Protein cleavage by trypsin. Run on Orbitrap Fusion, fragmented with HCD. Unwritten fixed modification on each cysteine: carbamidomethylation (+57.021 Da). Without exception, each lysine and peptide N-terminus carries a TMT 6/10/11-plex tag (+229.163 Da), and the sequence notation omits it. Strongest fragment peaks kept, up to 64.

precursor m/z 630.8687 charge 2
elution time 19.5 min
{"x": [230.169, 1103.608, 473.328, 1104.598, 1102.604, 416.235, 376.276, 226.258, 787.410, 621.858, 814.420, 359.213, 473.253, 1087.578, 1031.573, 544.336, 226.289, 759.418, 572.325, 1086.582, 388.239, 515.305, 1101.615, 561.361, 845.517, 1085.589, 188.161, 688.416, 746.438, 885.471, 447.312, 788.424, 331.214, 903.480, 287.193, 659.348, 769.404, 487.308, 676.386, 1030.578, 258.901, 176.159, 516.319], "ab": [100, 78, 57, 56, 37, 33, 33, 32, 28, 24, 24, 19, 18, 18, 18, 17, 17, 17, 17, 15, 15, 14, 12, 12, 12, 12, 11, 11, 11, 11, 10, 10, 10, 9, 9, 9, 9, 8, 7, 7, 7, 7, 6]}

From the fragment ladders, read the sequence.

Precursor m/z 630.8687 at 2+ works out to 1259.723 Da neutral mass.

y ladder, starting at 19.018 for water plus a proton, read from the C-terminus:
y1 376.276: +357.258 = K(+229.16)
y2 447.312: +71.036 = A
y3 561.361: +114.049 = N
y5 746.438: +185.077 = a gap that could be A + N, or G + Q
y6 845.517: +99.079 = V
How far from the last y ion to MH+? 415.21 = a gap that could be A + D, or E + G, after taking off the terminal +229.16

b series, read from the N-terminus, starting from a proton (1.007):
b1 287.193: +286.186 = G with the terminal +229.16
b2 416.235: +129.042 = E
b3 515.305: +99.070 = V
b? 814.420: +299.115 = residues left unassigned
b? 885.471: +71.051 = A
Delta (MH+ - H2O - last b): 357.25 = K(+229.16)

From these steps alone: GEV<185.077>NAK.

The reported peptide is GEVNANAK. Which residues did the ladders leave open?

- NA: calculated 185.080, observed 185.077
The peptide's calculated mass is 1259.724 Da.

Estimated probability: 99%
Fragment ions:
  376.276 y1 +K
  447.312 y2 +A
  561.361 y3 +N
  746.438 y5 +NA
  845.517 y6 +V
  287.193 b1 +G
  416.235 b2 +E
  515.305 b3 +V
  814.420 b6 +NAN
  885.471 b7 +A
  544.336 y3-17
  388.239 a2
  487.308 a3
  621.858 p-18(2+)
  230.169 whole tag